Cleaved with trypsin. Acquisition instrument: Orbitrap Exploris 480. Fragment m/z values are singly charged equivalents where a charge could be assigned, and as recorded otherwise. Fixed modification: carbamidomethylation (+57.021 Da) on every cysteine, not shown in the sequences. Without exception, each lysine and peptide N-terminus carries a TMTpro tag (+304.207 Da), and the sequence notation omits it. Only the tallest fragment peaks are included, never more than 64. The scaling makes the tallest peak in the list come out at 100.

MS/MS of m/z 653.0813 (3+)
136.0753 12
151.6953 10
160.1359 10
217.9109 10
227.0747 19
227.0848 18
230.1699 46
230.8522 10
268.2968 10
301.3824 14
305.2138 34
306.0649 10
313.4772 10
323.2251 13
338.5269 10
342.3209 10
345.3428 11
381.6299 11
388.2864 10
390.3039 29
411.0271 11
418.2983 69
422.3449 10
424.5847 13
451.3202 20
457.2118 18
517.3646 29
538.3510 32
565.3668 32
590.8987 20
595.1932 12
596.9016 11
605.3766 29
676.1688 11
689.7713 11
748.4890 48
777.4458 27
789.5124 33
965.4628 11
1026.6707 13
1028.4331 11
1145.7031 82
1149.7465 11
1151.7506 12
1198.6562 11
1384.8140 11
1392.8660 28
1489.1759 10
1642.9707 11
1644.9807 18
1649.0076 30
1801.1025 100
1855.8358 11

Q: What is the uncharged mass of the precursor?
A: The neutral mass is 1956.222 Da, from (m/z − 1.00728) × 3.

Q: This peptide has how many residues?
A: 9 residues.

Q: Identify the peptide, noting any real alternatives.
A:
1. IFPDKPISK | 99%

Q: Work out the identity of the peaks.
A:
b1	418.2983
y4	748.4890
intact tag	305.2138
b2	565.3668
y2	538.3510
b5^2+	605.3766
a1	390.3039
y7	1392.8660
b4	777.4458
y5^2+	590.8987
y1	451.3202

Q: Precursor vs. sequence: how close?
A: Referenced to the computed m/z of 653.0816, the error is -0.5 ppm.

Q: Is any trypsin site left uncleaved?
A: None were missed.

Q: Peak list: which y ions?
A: y1, y2, y4, y5 and y7.

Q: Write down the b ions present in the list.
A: b1, b2, b4 and b5.